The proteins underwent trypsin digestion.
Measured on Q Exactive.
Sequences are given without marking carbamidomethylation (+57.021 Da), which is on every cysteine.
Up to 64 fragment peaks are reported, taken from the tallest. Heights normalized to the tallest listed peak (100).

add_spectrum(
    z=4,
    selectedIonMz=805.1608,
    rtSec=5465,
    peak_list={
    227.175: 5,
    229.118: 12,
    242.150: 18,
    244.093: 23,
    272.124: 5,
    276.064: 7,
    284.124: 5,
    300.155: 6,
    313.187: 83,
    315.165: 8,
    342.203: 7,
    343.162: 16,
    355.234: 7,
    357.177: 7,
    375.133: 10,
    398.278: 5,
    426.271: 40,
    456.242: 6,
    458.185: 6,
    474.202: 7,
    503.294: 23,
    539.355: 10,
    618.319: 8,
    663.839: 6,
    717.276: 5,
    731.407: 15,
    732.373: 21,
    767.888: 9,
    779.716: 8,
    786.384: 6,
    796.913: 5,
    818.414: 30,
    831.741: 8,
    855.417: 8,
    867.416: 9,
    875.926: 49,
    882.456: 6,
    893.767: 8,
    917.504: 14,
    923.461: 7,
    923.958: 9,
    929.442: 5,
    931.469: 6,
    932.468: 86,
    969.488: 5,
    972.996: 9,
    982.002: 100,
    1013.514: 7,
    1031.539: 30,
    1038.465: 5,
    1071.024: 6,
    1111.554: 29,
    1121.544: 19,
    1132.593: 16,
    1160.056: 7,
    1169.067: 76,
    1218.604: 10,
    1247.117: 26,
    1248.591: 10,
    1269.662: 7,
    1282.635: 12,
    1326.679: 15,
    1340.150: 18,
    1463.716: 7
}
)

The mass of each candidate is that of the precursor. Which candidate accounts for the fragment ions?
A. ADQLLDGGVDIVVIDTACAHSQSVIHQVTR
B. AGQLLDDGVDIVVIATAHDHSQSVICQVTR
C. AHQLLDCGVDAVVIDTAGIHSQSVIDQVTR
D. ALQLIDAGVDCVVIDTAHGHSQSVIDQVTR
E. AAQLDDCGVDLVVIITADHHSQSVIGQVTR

Option D. b and y ion matches: 1 for A, 1 for B, 7 for C, 30 for D and 5 for E.

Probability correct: 99%
Peaks accounted for:
internal LI 227.18
internal ID 229.12
internal LQ 242.15
internal DQ 244.09
internal GVD 272.12
internal DC 276.06
internal IDA 300.16
b3 313.19
internal QSV 315.17
internal LID 342.20
internal DQV 343.16
internal LQL 355.23
internal IDQ 357.18
internal VDC 375.13
a4 398.28
b4 426.27
internal VIDQ 456.24
internal VDCV 474.20
y4 503.29
b5 539.36
y5 618.32
y12^2+ 663.84
y6 731.41
y13^2+ 732.37
y14^2+ 767.89
y21^3+ 779.72
y15^2+ 818.41
y23^3+ 831.74
y24^3+ 855.42
y16-17^2+ 867.42
y16^2+ 875.93
y25^3+ 893.77
y8 917.50
y17-18^2+ 923.46
y17-17^2+ 923.96
y26^3+ 931.47
y17^2+ 932.47
y18-18^2+ 973.00
y18^2+ 982.00
y19^2+ 1031.54
y20^2+ 1111.55
y10 1132.59
y21-18^2+ 1160.06
y21^2+ 1169.07
y22^2+ 1218.60
y23^2+ 1247.12
y11 1269.66
y24^2+ 1282.64
y12 1326.68
y25^2+ 1340.15
y13 1463.72